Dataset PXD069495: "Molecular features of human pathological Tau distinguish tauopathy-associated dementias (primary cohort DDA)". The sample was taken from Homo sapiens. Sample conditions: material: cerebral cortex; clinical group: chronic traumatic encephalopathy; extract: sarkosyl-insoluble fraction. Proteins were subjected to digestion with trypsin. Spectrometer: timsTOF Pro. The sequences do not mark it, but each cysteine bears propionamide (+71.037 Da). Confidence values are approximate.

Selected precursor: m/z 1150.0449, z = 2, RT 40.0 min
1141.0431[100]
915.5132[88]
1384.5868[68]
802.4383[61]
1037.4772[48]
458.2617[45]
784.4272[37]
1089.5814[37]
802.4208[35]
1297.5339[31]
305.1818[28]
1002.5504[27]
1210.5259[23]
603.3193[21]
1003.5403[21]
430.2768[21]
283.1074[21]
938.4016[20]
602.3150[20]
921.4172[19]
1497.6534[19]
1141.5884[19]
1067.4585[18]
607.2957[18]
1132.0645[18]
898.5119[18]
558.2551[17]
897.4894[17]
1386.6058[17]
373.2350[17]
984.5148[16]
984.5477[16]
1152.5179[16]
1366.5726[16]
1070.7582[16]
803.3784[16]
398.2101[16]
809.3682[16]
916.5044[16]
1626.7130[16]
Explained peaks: 305.1818 y3 +SAK, 607.2957 y6 +SSQ, 809.3682 y8 +SD, 938.4016 y9 +E, 1210.5259 y12 +GSQ, 1297.5339 y13 +S, 1384.5868 y14 +S, 1497.6534 y15 +L, 921.4172 y19^2+, 458.2617 b5, 602.3150 b7 +SG, 802.4383 b9 +SL, 915.5132 b10 +L, 1002.5504 b11 +S, 1089.5814 b12 +S, 1366.5726 y14-H2O, 784.4272 b9-H2O, 897.4894 b10-H2O, 984.5477 b11-H2O, 1141.0431 precursor-H2O^2+
Possible peptides: {"IISGSSGSLLSSGSQESDSSQSAK": "90%"}
Elemental formula: C91H155N27O42
Cleavages seen: 10 of 23
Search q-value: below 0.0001
Protein match: FERM domain-containing protein 4A (FRMD4A, Q9P2Q2)